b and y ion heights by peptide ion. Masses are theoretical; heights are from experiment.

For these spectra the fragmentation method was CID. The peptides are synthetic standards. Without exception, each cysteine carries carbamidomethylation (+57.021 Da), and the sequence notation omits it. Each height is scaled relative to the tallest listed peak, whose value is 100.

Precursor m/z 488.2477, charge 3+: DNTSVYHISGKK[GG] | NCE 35
(195.1290,5) (y2²⁺)
(230.0771,25) (b2)
(261.1557,5) (y1)
(267.1557,2) (y4²⁺)
(323.6978,5) (y5²⁺)
(331.1248,12) (b3)
(389.2507,3) (y2)
(392.2272,12) (y6²⁺)
(409.1774,11) (b7²⁺)
(418.1569,3) (b4)
(446.2722,6) (y3)
(465.7194,11) (b8²⁺)
(473.7589,36) (y7²⁺)
(509.2354,2) (b9²⁺)
(517.2253,5) (b5)
(523.2931,39) (y8²⁺)
(533.3042,15) (y4)
(566.8091,94) (y9²⁺)
(601.7936,9) (b11²⁺)
(617.3329,100) (y10²⁺)
(646.3882,8) (y5)
(674.3544,12) (y11²⁺)
(680.2886,3) (b6)
(783.4471,1) (y6)
(817.3475,2) (b7)

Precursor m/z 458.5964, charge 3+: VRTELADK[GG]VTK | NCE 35
(147.1128,19) (y1)
(243.6372,5) (b4²⁺)
(248.1605,47) (y2)
(256.1768,5) (b2)
(295.1870,21) (y4²⁺)
(300.1792,13) (b5²⁺)
(335.6978,27) (b6²⁺)
(347.2289,41) (y3)
(352.7005,44) (y5²⁺)
(357.2245,3) (b3)
(388.2191,57) (y6²⁺)
(393.2112,11) (b7²⁺)
(444.7611,30) (y7²⁺)
(486.2671,57) (b4)
(509.2824,2) (y8²⁺)
(514.2802,36) (b8²⁺)
(559.8062,4) (y9²⁺)
(563.8144,42) (b9²⁺)
(589.3668,31) (y4)
(599.3511,100) (b5)
(614.3382,45) (b10²⁺)
(637.8568,3) (y10²⁺)
(670.3882,51) (b6)
(704.3937,91) (y5)
(775.4308,32) (y6)
(785.4152,27) (b7)
(888.5149,1) (y7)

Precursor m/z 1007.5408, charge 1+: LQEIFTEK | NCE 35
(371.1925,38) (b3)
(377.2031,38) (y3)
(484.2766,19) (b4)
(524.2715,100) (y4)
(631.3450,15) (b5)
(637.3555,82) (y5)
(732.3926,19) (b6)
(766.3981,61) (y6)
(861.4352,30) (b7)
(894.4567,7) (y7)

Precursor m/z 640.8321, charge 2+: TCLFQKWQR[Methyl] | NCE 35
(189.1346,9) (y1)
(262.0856,20) (b2)
(317.1932,10) (y2)
(375.1697,19) (b3)
(389.6995,2) (b6²⁺)
(453.7509,7) (y6²⁺)
(503.2725,50) (y3)
(510.2929,29) (y7²⁺)
(522.2381,8) (b4)
(546.7684,1) (b8²⁺)
(590.3082,19) (y8²⁺)
(631.3674,100) (y4)
(650.2966,5) (b5)
(759.4260,42) (y5)
(778.3916,5) (b6)
(906.4944,60) (y6)
(964.4709,9) (b7)
(1019.5785,32) (y7)
(1092.5295,19) (b8)

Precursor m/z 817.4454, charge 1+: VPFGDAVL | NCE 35
(302.2074,5) (y3)
(344.1969,4) (b3)
(401.2183,3) (b4)
(417.2344,51) (y4)
(516.2453,18) (b5)
(587.2824,65) (b6)
(621.3243,2) (y6)
(686.3508,100) (b7)
(718.3770,17) (y7)

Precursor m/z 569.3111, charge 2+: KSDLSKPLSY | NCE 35
(182.0812,7) (y1)
(216.1343,9) (b2)
(269.1132,25) (y2)
(331.1612,18) (b3)
(382.1973,2) (y3)
(404.2342,2) (y7²⁺)
(435.2582,9) (b8²⁺)
(444.2453,19) (b4)
(461.7477,16) (y8²⁺)
(479.2500,85) (y4)
(531.2773,20) (b5)
(607.3450,19) (y5)
(659.3723,50) (b6)
(694.3770,39) (y6)
(756.4250,5) (b7)
(807.4611,34) (y7)
(869.5091,40) (b8)
(922.4880,35) (y8)
(956.5411,8) (b9)
(1009.5201,100) (y9)

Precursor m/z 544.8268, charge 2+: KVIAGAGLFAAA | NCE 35
(161.0921,8) (y2)
(228.1707,4) (b2)
(232.1292,10) (y3)
(299.1896,12) (b7²⁺)
(341.2547,13) (b3)
(355.7316,2) (b8²⁺)
(379.1976,23) (y4)
(412.2918,39) (b4)
(429.2658,15) (b9²⁺)
(464.7844,27) (b10²⁺)
(469.3133,20) (b5)
(492.2816,22) (y5)
(500.3029,81) (b11²⁺)
(549.3031,3) (y6)
(597.3719,11) (b7)
(620.3402,11) (y7)
(677.3617,51) (y8)
(710.4559,57) (b8)
(748.3988,27) (y9)
(857.5244,51) (b9)
(861.4828,2) (y10)
(928.5615,100) (b10)
(999.5986,8) (b11)

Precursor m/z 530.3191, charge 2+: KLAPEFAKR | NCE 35
(175.1190,19) (y1)
(242.1863,8) (b2)
(270.1630,1) (b5²⁺)
(303.2139,4) (y2)
(313.2234,17) (b3)
(325.6847,2) (y5²⁺)
(374.2510,33) (y3)
(379.2158,3) (b7²⁺)
(409.7296,30) (y7²⁺)
(410.2762,10) (b4)
(443.2633,4) (b8²⁺)
(466.2716,50) (y8²⁺)
(521.3195,82) (y4)
(539.3188,2) (b5)
(650.3621,5) (y5)
(686.3872,3) (b6)
(747.4148,100) (y6)
(757.4243,5) (b7)
(818.4519,63) (y7)
(885.5193,22) (b8)
(931.5359,39) (y8)

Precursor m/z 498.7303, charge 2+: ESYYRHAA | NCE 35
(161.0921,5) (y2)
(217.0819,2) (b2)
(227.6297,2) (y4²⁺)
(298.1510,3) (y3)
(309.1613,2) (y5²⁺)
(350.1585,1) (b5²⁺)
(380.1452,2) (b3)
(390.6930,19) (y6²⁺)
(418.6879,32) (b6²⁺)
(434.2090,30) (y7²⁺)
(454.2521,100) (y4)
(543.2086,1) (b4)
(617.3154,20) (y5)
(699.3097,4) (b5)
(780.3787,13) (y6)
(836.3686,11) (b6)

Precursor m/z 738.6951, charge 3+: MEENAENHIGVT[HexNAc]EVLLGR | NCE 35
(232.1404,11) (y2)
(261.0904,13) (b2)
(345.2245,22) (y3)
(390.1329,7) (b3)
(458.3085,31) (y4)
(478.1823,6) (b8²⁺)
(495.7769,3) (y7²⁺)
(504.1759,6) (b4)
(534.7244,21) (b9²⁺)
(545.3112,3) (y8²⁺)
(557.3770,18) (y5)
(563.2351,7) (b10²⁺)
(573.8219,2) (y9²⁺)
(575.2130,12) (b5)
(612.7693,18) (b11²⁺)
(630.3639,7) (y10²⁺)
(686.4196,18) (y6)
(698.8934,13) (y11²⁺)
(704.2556,11) (b6)
(755.9149,11) (y12²⁺)
(764.8328,2) (b12²⁺)
(818.2985,2) (b7)
(820.4361,35) (y13²⁺)
(829.3541,3) (b13²⁺)
(855.9547,17) (y14²⁺)
(878.8884,12) (b14²⁺)
(912.9761,31) (y15²⁺)
(935.4304,4) (b15²⁺)
(955.3574,8) (b8)
(977.4974,100) (y16²⁺)
(990.5466,9) (y7)
(991.9724,8) (b16²⁺)
(1020.4832,1) (b17²⁺)
(1042.0188,20) (y17²⁺)
(1068.4415,16) (b9)
(1089.6150,4) (y8)
(1125.4629,4) (b10)
(1146.6365,13) (y9)
(1224.5314,12) (b11)
(1259.7206,1) (y10)